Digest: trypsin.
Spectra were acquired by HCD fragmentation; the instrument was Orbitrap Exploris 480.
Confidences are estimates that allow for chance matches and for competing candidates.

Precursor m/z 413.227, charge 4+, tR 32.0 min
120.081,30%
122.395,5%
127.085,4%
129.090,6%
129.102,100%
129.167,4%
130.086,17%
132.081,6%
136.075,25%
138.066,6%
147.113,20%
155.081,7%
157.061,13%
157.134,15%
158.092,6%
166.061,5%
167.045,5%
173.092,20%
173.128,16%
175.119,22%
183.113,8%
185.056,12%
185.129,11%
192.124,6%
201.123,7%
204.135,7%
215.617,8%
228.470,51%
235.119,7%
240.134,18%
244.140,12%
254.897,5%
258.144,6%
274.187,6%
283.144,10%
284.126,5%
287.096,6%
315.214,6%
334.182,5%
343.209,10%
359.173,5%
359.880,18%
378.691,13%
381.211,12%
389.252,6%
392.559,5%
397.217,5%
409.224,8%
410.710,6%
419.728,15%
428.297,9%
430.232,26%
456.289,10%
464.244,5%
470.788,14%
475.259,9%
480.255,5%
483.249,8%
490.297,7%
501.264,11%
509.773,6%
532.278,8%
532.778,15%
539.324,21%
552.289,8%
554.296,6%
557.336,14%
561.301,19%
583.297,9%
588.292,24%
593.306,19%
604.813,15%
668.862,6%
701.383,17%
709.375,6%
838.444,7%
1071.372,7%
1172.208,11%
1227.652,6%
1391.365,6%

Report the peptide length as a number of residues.
Length: 16 residues.

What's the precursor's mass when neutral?
1648.879 Da [(m/z − 1.00728) × 4].

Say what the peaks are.
129.102 y1-H2O, 130.086 y1-NH3, 147.113 y1, 157.134 a2, 185.129 b2, 215.617 y4++, 258.144 y2-H2O, 284.126 internal-PGE, 419.728 y8++, 430.232 y4, 475.259 b9++, 483.249 y5-H2O, 501.264 y5, 552.289 y11-H2O++, 561.301 y11++, 588.292 y6, 604.813 y12++, 668.862 y13++, 701.383 y7, 838.444 y8

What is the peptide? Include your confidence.
1. LAEKSPSVHISAPGEK: 99%

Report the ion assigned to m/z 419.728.
You are looking at y8++ at m/z 419.728, which corresponds to the last 8 residues (HISAPGEK), charge 2+.